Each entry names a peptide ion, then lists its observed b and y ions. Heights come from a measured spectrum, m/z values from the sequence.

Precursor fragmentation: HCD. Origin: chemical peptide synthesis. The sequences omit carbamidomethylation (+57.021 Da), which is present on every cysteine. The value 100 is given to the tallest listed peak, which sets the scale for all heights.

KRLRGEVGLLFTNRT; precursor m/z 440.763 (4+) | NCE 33
120.066 9 = y1
195.608 1 = y3(2+)
246.132 2 = y4(2+)
276.167 3 = y2
277.698 1 = b4(2+)
285.203 1 = b2
299.519 1 = b8(3+)
306.209 1 = b5(2+)
319.666 5 = y5(2+)
337.214 1 = b9(3+)
370.730 4 = b6(2+)
390.210 24 = y3
398.287 1 = b3
420.264 1 = b7(2+)
448.775 51 = b8(2+)
457.614 1 = b12(3+)
491.257 45 = y4
505.317 100 = b9(2+)
544.650 2 = y14(3+)
561.859 52 = b10(2+)
635.393 4 = b11(2+)
638.326 29 = y5
751.410 2 = y6
896.542 1 = b8
1009.627 1 = b9

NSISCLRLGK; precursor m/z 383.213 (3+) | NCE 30
147.113 12 = y1
159.113 1 = y3(2+)
202.082 7 = b2
204.134 5 = y2
237.163 3 = y4(2+)
293.705 8 = y5(2+)
315.166 1 = b3
317.218 5 = y3
373.721 27 = y6(2+)
417.237 100 = y7(2+)
473.319 8 = y4
473.779 8 = y8(2+)
586.404 29 = y5
746.434 17 = y6
833.466 40 = y7

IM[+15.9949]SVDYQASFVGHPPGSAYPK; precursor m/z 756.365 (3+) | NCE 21
147.113 2 = y1
244.166 8 = y2
261.127 33 = b2
348.159 7 = b3
407.229 1 = y3
408.716 1 = y8(2+)
447.227 4 = b4
477.246 1 = y9(2+)
505.756 3 = y10(2+)
555.291 2 = y11(2+)
562.254 3 = b5
628.825 1 = y12(2+)
672.341 4 = y13(2+)
707.859 6 = y14(2+)
725.317 1 = b6
726.335 7 = b13(2+)
771.889 9 = y15(2+)
816.425 12 = y8
853.420 11 = y16(2+)
910.934 28 = y17(2+)
960.468 15 = y18(2+)
1003.984 100 = y19(2+)
1010.505 3 = y10
1012.465 3 = b19(2+)
1077.502 6 = y20(2+)
1343.674 1 = y13

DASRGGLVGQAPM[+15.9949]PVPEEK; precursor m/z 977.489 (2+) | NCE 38
147.113 5 = y1
187.071 1 = b2
276.155 29 = y2
405.198 6 = y3
430.204 5 = b4
471.244 3 = b10(2+)
502.251 100 = y4
506.762 9 = b11(2+)
544.247 1 = b6
555.289 3 = b12(2+)
601.319 2 = y5
657.331 5 = b7
698.372 11 = y6
756.400 13 = b8
813.421 6 = b9
941.480 18 = b10
942.460 7 = y8
1012.517 39 = b11
1013.497 13 = y9
1109.570 2 = b12
1256.605 10 = b13
1452.726 5 = b15

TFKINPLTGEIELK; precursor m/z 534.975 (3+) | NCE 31
147.113 8 = y1
249.123 12 = b2
260.197 21 = y2
302.676 5 = b5(2+)
344.697 1 = y6(2+)
351.203 60 = b6(2+)
377.218 3 = b3
389.239 10 = y3
395.221 5 = y7(2+)
407.745 3 = b7(2+)
458.269 7 = b8(2+)
486.779 1 = b9(2+)
490.302 4 = b4
500.290 5 = y9(2+)
502.324 12 = y4
551.301 1 = b10(2+)
557.311 1 = y10(2+)
604.345 84 = b5
631.366 6 = y5
677.901 4 = y12(2+)
688.388 36 = y6
701.398 10 = b6
751.435 1 = y13(2+)
789.435 100 = y7
814.482 4 = b7
902.519 2 = y8
915.530 1 = b8
972.551 1 = b9
999.572 2 = y9
1101.594 1 = b10
1113.615 1 = y10
1226.699 1 = y11